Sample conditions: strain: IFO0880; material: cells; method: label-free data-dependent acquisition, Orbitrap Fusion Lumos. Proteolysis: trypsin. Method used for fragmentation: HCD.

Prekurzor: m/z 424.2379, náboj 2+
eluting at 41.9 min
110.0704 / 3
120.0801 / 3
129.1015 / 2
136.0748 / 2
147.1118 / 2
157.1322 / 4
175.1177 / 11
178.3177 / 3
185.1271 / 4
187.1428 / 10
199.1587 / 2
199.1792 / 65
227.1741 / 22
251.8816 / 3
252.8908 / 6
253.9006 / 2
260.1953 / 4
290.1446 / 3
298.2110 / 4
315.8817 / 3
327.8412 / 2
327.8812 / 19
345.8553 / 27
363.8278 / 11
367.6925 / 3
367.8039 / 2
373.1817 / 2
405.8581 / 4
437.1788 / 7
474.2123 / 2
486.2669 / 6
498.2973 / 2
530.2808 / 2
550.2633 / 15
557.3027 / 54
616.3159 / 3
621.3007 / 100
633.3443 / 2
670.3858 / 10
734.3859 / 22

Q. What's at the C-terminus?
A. Arginine, written R.

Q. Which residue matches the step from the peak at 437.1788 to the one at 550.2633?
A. The match is leucine or isoleucine (L/I): gap 113.0845, residue mass 113.0841.

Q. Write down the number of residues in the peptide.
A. 7 residues.

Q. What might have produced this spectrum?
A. {"LLALM(+15.99)DR": 0.99}

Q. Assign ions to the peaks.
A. 157.1322 = int LA-28 | 175.1177 = y1 | 185.1271 = int LA | 199.1792 = a2 | 227.1741 = b2 | 290.1446 = y2 | 298.2110 = b3 | 367.6925 = y6^2 | 373.1817 = y3-64 | 437.1788 = y3 | 486.2669 = y4-64 | 550.2633 = y4 | 557.3027 = y5-64 | 621.3007 = y5 | 670.3858 = y6-64 | 734.3859 = y6

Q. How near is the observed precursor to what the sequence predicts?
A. Error -2.4 ppm vs. calculated m/z 424.2389.

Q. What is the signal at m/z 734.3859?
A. m/z 734.3859 represents y6, namely the last 6 residues (LALMDR), charge 1+.

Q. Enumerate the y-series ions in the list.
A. y1, y2, y3, y4, y5 and y6.